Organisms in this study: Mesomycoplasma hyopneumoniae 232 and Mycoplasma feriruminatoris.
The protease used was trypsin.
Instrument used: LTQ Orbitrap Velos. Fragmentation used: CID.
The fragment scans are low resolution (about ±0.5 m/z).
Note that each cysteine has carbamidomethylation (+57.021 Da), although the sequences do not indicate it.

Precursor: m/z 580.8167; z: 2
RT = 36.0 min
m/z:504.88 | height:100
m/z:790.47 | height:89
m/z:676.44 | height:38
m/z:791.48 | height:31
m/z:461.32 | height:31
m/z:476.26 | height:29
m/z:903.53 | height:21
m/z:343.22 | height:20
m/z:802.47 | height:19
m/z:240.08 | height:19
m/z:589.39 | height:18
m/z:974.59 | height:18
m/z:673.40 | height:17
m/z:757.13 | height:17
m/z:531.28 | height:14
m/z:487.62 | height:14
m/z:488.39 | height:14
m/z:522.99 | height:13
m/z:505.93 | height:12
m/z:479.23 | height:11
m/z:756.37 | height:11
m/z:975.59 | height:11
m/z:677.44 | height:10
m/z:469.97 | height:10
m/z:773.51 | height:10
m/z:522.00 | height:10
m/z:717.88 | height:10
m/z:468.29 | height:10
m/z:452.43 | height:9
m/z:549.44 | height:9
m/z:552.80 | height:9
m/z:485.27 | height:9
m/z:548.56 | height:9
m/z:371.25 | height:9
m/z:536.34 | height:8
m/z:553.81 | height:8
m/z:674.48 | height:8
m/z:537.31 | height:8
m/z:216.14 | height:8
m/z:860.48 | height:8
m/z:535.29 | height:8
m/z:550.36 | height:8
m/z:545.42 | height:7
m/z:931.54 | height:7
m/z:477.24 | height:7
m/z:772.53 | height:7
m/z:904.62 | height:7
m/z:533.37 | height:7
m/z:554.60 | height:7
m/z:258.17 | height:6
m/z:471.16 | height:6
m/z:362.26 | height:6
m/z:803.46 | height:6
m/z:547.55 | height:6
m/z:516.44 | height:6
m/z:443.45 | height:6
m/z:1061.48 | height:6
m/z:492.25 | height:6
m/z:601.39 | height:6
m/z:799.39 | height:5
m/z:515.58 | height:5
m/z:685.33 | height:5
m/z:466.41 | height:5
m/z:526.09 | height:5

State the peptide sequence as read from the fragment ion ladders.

The precursor at m/z 580.8167 with charge 2+ has a neutral mass of 1159.619 Da.

Beginning at water plus a proton (19.018), read the y ions from the C-terminus:
y? 362.26: +343.24 = a stretch of undetermined residues
y? 476.26: +114.00 = N
y? 589.39: +113.13 = L/I
y? 676.44: +87.05 = S
y? 790.47: +114.03 = N
y? 903.53: +113.06 = L/I
y? 974.59: +71.06 = A
y? 1061.48: +86.89 = S
Between the last y ion and the whole peptide (MH+): 99.15 = V

b ions: N-terminus first, starting mass one proton (1.007):
b? 258.17: +257.16 = a mass that would fit A + W, or C(+57.02) + P, or E + K/Q, or R + T
b? 371.25: +113.08 = L/I
b? 485.27: +114.02 = N
b? 685.33: +200.06 = a mass that would fit A + E, or L/I + S, or T + V
b? 799.39: +114.06 = N
Last b -> MH+ - H2O (whole peptide): 343.23 = a stretch of undetermined residues

That gives VSALNSLN[343.24]; these steps do not settle the rest. Any L could be I.

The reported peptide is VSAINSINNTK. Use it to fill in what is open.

NTK accounts for the 343.24 gap (calc. 343.186).
The whole peptide comes to 1159.620 Da, against 1159.619 measured.

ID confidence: very strong
Fragment ions: 258.17 (b3), 343.22 (a4), 362.26 (y3), 371.25 (b4), 452.43 (y8++), 468.29 (b5-NH3), 476.26 (y4), 477.24 (y4 isotope), 485.27 (b5), 531.28 (y10++), 589.39 (y5), 676.44 (y6), 677.44 (y6 isotope), 685.33 (b7), 772.53 (y7-H2O), 790.47 (y7), 791.48 (y7 isotope), 799.39 (b8), 903.53 (y8), 904.62 (y8 isotope), 974.59 (y9), 975.59 (y9 isotope), 1061.48 (y10)